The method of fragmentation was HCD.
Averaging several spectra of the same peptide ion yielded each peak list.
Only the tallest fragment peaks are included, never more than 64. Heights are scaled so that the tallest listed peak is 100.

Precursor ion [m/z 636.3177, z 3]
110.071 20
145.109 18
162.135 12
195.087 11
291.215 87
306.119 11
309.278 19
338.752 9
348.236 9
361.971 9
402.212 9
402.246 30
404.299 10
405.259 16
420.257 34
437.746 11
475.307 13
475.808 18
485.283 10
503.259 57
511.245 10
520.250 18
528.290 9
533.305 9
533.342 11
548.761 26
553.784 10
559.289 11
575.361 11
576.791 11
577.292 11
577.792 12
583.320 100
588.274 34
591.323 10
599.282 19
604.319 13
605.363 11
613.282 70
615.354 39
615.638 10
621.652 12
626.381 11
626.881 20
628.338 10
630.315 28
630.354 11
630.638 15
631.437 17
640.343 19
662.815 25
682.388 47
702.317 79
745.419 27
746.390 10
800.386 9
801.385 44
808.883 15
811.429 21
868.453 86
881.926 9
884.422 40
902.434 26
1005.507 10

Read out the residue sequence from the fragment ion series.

The precursor's neutral mass is 1905.931 Da, given m/z 636.3177 and charge 3+.

y-ion series, C-terminus onward, starting at 19.018 (water plus a proton):
y1 291.215: +272.197 = K(+144.10)
y2 420.257: +129.042 = E
y3 583.320: +163.063 = Y
y4 682.388: +99.068 = V
y5 811.429: +129.041 = E
y6 868.453: +57.024 = G
y7 1005.507: +137.054 = H
Subtracting the last y ion from MH+: 901.43 = a stretch of undetermined residues

Series: b; read from: N-terminus; start: a proton (1.007):
b2 402.212: +401.205 = a gap, perhaps A + W, or E + Q, after taking off the terminal +144.10
b ion 588.274: +186.062 = a gap, perhaps W, or A + D, or E + G
b ion 702.317: +114.043 = N
b ion 801.385: +99.068 = V
b ion 902.434: +101.049 = T

Putting the steps together: {401.205}{186.062}NVTHGEVYEK[iTRAQ4plex]. This is not a full sequence.

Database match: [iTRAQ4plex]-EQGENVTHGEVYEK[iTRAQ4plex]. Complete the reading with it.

401.205 = [iTRAQ4plex]-EQ (calculated 401.203)
186.062 = GE (calculated 186.064)
Calculated mass 1905.931 Da; observed 1905.931 Da.

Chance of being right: 0.99
Labelled peaks: 110.071 imm(H), 145.109 whole tag, 195.087 int(HG), 291.215 y1, 402.212 b2, 402.246 y2-18, 420.257 y2, 503.259 y7^2+, 511.245 b8-18^2+, 520.250 b8^2+, 548.761 b9^2+, 553.784 y8^2+, 583.320 y3, 588.274 b4, 613.282 b10^2+, 630.315 parent-18^3+, 630.638 parent-17^3+, 662.815 b11^2+, 682.388 y4, 702.317 b5, 801.385 b6, 811.429 y5, 868.453 y6, 884.422 b7-18, 902.434 b7, 1005.507 y7